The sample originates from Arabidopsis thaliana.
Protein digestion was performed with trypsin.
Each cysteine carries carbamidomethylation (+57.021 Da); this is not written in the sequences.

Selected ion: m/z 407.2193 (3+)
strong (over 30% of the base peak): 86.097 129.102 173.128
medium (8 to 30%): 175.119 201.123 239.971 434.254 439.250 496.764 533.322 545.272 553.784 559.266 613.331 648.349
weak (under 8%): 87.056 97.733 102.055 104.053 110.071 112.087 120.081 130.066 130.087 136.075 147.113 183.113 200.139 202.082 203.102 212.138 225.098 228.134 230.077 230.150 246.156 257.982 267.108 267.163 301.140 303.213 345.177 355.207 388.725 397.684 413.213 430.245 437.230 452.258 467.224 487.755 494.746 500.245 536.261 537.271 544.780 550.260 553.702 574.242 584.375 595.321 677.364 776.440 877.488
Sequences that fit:
#1 INDTKDVMKR	99%
Mods: none
Calculated mass: 1218.6391 Da
Intensity explained: 55%
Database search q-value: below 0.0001
Fragment assignments: 175.12 (y1); 303.21 (y2); 434.25 (y3); 533.32 (y4); 267.16 (y4²⁺); 648.35 (y5); 776.44 (y6); 388.73 (y6²⁺); 877.49 (y7); 439.25 (y7²⁺); 496.76 (y8²⁺); 553.78 (y9²⁺); 228.13 (b2); 430.25 (y7-H2O²⁺); 487.76 (y8-H2O²⁺); 544.78 (y9-H2O²⁺); 545.27 (y9-NH3²⁺); 200.14 (a2); 202.08 (ND-CO internal); 212.14 (TK-H2O internal); 230.08 (ND internal); 230.15 (TK internal); 345.18 (DTK internal); 86.10 (L/I immonium); 87.06 (N immonium); 104.05 (M immonium); 112.09 (R-NH3 immonium)